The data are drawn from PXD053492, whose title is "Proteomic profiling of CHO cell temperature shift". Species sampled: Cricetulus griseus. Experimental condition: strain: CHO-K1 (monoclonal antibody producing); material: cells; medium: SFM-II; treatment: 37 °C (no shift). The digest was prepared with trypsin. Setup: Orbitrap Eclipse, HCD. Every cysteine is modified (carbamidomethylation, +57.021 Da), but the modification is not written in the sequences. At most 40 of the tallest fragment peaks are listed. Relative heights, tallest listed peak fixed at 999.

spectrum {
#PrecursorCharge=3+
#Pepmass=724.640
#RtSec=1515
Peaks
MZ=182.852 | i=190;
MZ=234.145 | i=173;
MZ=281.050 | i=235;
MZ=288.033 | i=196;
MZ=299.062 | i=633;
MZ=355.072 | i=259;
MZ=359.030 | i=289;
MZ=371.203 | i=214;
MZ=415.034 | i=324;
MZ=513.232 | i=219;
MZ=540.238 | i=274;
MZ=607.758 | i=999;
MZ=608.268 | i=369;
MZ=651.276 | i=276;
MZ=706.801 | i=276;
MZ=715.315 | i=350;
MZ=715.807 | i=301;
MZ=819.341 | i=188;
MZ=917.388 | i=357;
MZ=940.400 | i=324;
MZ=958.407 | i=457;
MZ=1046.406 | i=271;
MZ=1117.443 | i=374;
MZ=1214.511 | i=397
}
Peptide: APSQEGTAESPAECQEEHSK
Estimated confidence: 90%
Could also be: n/a
Mods: only the fixed ones
Precursor neutral mass: 2170.898 Da
Stretches of unproven order: A1-E5, G6-A8, C14-E17, S19-K20
Annotation: y2 = 234.145, y3 = 371.203, y7 = 917.388, y8 = 1046.406, y9 = 1117.443, y10 = 1214.511, y10++ = 607.758, y11++ = 651.276, y12++ = 715.807, b5 = 513.232, b10 = 958.407, y12-H2O++ = 706.801, b10-H2O = 940.400